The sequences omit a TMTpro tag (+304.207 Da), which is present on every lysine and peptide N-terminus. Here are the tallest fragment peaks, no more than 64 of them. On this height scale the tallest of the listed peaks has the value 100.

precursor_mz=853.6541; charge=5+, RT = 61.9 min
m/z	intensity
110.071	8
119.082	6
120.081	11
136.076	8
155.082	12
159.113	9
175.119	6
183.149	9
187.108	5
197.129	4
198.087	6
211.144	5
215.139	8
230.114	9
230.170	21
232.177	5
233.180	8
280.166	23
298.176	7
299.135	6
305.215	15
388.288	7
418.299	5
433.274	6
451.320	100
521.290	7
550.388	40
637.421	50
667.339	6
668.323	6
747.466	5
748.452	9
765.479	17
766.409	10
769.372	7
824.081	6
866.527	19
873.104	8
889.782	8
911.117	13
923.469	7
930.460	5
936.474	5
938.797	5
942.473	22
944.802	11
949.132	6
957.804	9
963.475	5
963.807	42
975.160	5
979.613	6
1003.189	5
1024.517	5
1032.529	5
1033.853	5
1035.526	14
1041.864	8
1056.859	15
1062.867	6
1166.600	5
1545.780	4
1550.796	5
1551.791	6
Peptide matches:
* SEM[Oxidation]TPEELQKREEEEFNTGPLSVLTQSVK (confident)
Modified residues: oxidation on M3
Molecular formula: C166[13C]21H306N40[15N]6O63S
Theoretical neutral mass: 4263.2402 Da
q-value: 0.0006
Protein: Small nuclear ribonucleoprotein Sm D2 (SNRPD2, P62316)
Position in protein: 9-37
Organism: Homo sapiens
Annotation: y1 at 451.320, y2 at 550.388, y3 at 637.421, y4 at 765.479, y5 at 866.527, y6 at 979.613, b2 at 521.290, b3 at 668.323, b4 at 769.372, b15+++ at 824.081, b16+++ at 873.104, b17+++ at 911.117, b18+++ at 944.802, b19+++ at 963.807, b21+++ at 1033.853, b22+++ at 1062.867, y4-H2O at 747.466, y4-NH3 at 748.452, internal-GP at 155.082, internal-SV-CO at 159.113, internal-PL-CO at 183.149, internal-SV at 187.108, internal-LT-H2O at 197.129, internal-PL at 211.144, internal-LT at 215.139, internal-TQ at 230.114, internal-PLS-H2O at 280.166, internal-PLS at 298.176, imm F at 120.081, tag ion at 305.215

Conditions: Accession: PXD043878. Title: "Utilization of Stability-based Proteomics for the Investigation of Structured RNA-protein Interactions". Species sampled: Homo sapiens. Sample conditions: strain: LNCaP; material: nuclear lysate. Proteins were digested with trypsin. Fragmentation: HCD; instrument: Orbitrap Exploris 480.